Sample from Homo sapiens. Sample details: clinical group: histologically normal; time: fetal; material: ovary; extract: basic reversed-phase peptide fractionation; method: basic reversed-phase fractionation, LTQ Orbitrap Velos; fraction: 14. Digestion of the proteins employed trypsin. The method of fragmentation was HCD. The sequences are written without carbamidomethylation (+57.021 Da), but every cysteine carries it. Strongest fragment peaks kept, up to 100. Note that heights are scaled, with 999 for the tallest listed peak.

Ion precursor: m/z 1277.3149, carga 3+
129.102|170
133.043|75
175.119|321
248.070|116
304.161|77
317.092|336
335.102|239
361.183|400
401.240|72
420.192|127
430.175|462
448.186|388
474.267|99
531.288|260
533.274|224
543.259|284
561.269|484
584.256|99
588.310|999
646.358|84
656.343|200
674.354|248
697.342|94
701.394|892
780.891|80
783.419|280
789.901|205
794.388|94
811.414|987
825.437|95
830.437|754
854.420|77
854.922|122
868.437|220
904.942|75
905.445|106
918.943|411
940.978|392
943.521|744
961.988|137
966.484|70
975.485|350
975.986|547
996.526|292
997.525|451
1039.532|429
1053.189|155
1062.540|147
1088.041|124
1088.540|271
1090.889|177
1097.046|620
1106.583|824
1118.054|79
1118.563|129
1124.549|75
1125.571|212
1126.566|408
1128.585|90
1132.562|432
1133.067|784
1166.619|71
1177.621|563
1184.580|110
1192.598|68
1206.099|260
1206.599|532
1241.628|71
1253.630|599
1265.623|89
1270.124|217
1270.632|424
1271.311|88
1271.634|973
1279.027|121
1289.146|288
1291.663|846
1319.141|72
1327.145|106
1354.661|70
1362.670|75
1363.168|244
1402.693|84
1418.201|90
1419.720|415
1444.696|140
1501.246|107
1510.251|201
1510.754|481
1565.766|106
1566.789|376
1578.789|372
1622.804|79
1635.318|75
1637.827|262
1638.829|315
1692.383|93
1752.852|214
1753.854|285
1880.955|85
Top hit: CSSILLHGKEQPLDEELKDAFQNAYLELGGLGER
Estimated probability: 99%
Formula: C167H265N45O56S
Monoisotopic mass: 3828.8993 Da
Share of listed intensity explained: 90%
Backbone bonds with an ion: 30 of 33
Protein match: Sodium/potassium-transporting ATPase subunit alpha-1 (ATP1A1, P05023)
Location: 518-551
Species: Homo sapiens
Measured neutral mass: 3828.923 Da
Assignments: 133.043 (a1) | 175.119 (y1) | 248.070 (b2) | 304.161 (y2) | 317.092 (b3-H2O) | 335.102 (b3) | 361.183 (y3) | 401.240 (internal-SSIL) | 420.192 (a4) | 430.175 (b4-H2O) | 448.186 (b4) | 474.267 (y4) | 531.288 (y5) | 533.274 (a5) | 543.259 (b5-H2O) | 561.269 (b5) | 584.256 (internal-PLDEE) | 588.310 (y6) | 646.358 (a6) | 656.343 (b6-H2O) | 674.354 (b6) | 697.342 (internal-PLDEEL) | 701.394 (y7) | 780.891 (b14-H2O^2) | 783.419 (a7) | 789.901 (b14^2) | 811.414 (b7) | 830.437 (y8) | 854.420 (b15^2) | 854.922 (b15^2+i) | 868.437 (b8) | 918.943 (b16^2) | 940.978 (y17^2) | 943.521 (y9) | 966.484 (b17-H2O^2) | 975.485 (b17^2) | 975.986 (b17^2+i) | 996.526 (b9) | 997.525 (y18^2) | 1039.532 (b18^2) | 1088.041 (b19-H2O^2) | 1088.540 (b19-NH3^2) | 1097.046 (b19^2) | 1106.583 (y10) | 1118.054 (y20-NH3^2) | 1118.563 (y20-NH3^2+i) | 1125.571 (b10) | 1126.566 (y20^2) | 1132.562 (b20^2) | 1133.067 (b20^2+i) | 1177.621 (y11) | 1206.099 (b21^2) | 1206.599 (b21^2+i) | 1253.630 (b11) | 1270.124 (b22^2) | 1270.632 (b22^2+i) | 1271.311 (precursor-H2O^3) | 1271.634 (precursor-NH3^3) | 1289.146 (y23^2) | 1291.663 (y12) | 1327.145 (b23^2) | 1362.670 (b24^2) | 1402.693 (y13-NH3) | 1419.720 (y13) | 1501.246 (y27-H2O^2) | 1510.251 (y27^2) | 1510.754 (y27^2+i) | 1566.789 (y14) | 1578.789 (b14) | 1635.318 (y29^2) | 1637.827 (y15) | 1638.829 (y15+i) | 1752.852 (y16) | 1753.854 (y16+i) | 1880.955 (y17)